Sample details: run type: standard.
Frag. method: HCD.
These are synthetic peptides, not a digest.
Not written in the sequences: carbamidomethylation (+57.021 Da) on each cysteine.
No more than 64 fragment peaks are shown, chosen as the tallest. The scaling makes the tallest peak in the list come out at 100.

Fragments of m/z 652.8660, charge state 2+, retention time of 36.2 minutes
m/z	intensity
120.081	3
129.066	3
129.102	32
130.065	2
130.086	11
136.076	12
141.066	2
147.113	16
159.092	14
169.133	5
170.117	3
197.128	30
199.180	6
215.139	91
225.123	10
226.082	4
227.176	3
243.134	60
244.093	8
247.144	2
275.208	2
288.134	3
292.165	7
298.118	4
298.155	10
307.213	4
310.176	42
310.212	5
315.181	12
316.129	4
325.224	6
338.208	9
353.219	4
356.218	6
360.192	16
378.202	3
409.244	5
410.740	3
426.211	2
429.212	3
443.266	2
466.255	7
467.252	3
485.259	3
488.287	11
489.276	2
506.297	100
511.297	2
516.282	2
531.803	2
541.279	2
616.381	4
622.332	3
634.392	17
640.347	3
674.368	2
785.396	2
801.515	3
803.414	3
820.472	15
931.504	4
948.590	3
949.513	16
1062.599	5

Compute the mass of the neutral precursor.
By the relation M = (m/z − 1.00728) × 2, M is 1303.717 Da.

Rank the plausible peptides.
ELIEWKPVYK (prob. 0.99)

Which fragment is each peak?
- y4+, 506.30
- a2+, 215.14
- b2+, 243.13
- y2+, 310.18
- y1-H2O+, 129.10
- int(PV), 197.13
- y5+, 634.39
- y1+, 147.11
- y7+, 949.51
- int(PVY), 360.19
- y6+, 820.47
- imm W, 159.09
- int(WK), 315.18
- imm Y, 136.08
- y1-NH3+, 130.09
- y4-H2O+, 488.29
- b2-H2O+, 225.12
- b3-H2O+, 338.21
- y7-H2O++, 466.26
- y2-H2O+, 292.17
- int(KPV), 325.22
- int(LI-CO), 199.18
- b3+, 356.22
- int(PV-CO), 169.13
- y8+, 1062.60
- y3+, 409.24
- y7-H2O+, 931.50
- int(EW), 316.13
- int(EW-H2O), 298.12
- int(IEW), 429.21
- b4-H2O+, 467.25
- int(EW-CO), 288.13
- b4+, 485.26
- y6++, 410.74
- int(LI), 227.18
- y8++, 531.80
- int(EWKP), 541.28

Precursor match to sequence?
We calculate m/z 652.8661, so the error is -0.1 ppm.